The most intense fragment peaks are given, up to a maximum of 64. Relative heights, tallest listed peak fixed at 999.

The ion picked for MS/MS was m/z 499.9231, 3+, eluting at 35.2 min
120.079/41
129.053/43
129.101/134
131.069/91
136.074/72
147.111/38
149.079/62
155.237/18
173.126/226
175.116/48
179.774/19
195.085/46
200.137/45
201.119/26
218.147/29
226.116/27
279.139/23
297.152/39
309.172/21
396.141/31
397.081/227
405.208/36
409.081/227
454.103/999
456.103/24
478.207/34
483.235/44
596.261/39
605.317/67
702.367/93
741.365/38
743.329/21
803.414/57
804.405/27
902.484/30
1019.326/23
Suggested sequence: SLEEHVTPSITER - secure, 99%
Modifications: none
Calculated monoisotopic mass: 1496.7471 Da
Error: +0.3 ppm
Intensity explained: 20%
Cleavages seen: 7 of 12
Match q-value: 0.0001
Neutral mass: 1496.747 Da
Residues whose order the peaks leave open: S1-L2, E3-H5, S9-I10, T11-E12
Assigned peaks: 173.126 a2; 175.116 y1; 201.119 b2; 405.208 y3; 596.261 b5; 605.317 y5; 702.367 y6; 803.414 y7; 902.484 y8

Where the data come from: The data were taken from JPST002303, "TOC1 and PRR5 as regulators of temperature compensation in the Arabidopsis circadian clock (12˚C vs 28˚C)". Derived from Arabidopsis thaliana. The enzyme used for digestion was trypsin. Spectra from Orbitrap Exploris 480, fragmentation method HCD.